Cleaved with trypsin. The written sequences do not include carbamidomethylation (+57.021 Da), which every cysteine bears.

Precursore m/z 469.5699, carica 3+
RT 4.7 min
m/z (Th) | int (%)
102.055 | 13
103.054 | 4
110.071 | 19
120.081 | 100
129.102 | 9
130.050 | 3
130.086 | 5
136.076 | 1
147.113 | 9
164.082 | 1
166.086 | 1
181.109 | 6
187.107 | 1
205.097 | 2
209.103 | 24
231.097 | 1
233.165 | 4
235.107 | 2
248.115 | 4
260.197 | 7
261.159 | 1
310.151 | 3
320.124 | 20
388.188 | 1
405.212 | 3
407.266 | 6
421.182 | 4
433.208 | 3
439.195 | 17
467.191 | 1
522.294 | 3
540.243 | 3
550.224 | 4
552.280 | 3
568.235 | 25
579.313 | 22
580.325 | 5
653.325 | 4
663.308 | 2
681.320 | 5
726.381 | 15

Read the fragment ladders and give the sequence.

Neutral mass 1405.688 Da (precursor m/z 469.5699, 3+).

y ions read from the C-terminal end; the starting point is water plus a proton (19.018):
y1 147.113: +128.095 = K
y2 260.197: +113.084 = L/I
y3 407.266: +147.069 = F
y4 522.294: +115.028 = D
y5 579.313: +57.019 = G
y6 726.381: +147.068 = F
MH+ exceeds the last y ion by 680.31, corresponding to an unresolved gap

b ions in order from the N-terminus, measured from a proton (1.007):
b2 209.103: +208.096 = possibly A + H (order not shown)
b3 310.151: +101.048 = T
b4 439.195: +129.044 = E
b5 568.235: +129.040 = E
b6 681.320: +113.085 = L/I

Partial sequence: [208.096]TEELFGDFLK. L stands for leucine or isoleucine, which have the same mass.

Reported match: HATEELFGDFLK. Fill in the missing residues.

208.096 = HA (calculated 208.096)
Total: 1405.688 Da calculated, 1405.688 Da from the precursor.

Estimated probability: 99%
Labelled peaks: 102.055 imm E, 110.071 imm H, 120.081 imm F, 129.102 y1-18, 130.086 y1-17, 147.113 y1, 181.109 a2, 205.097 internal FG, 209.103 b2, 231.097 internal TE, 233.165 internal LF-28, 260.197 y2, 261.159 internal LF, 310.151 b3, 320.124 internal FGD, 407.266 y3, 421.182 b4-18, 433.208 internal LFGD, 439.195 b4, 467.191 internal FGDF, 522.294 y4, 540.243 a5, 550.224 b5-18, 568.235 b5, 579.313 y5, 580.325 y5 iso1, 653.325 a6, 663.308 b6-18, 681.320 b6, 726.381 y6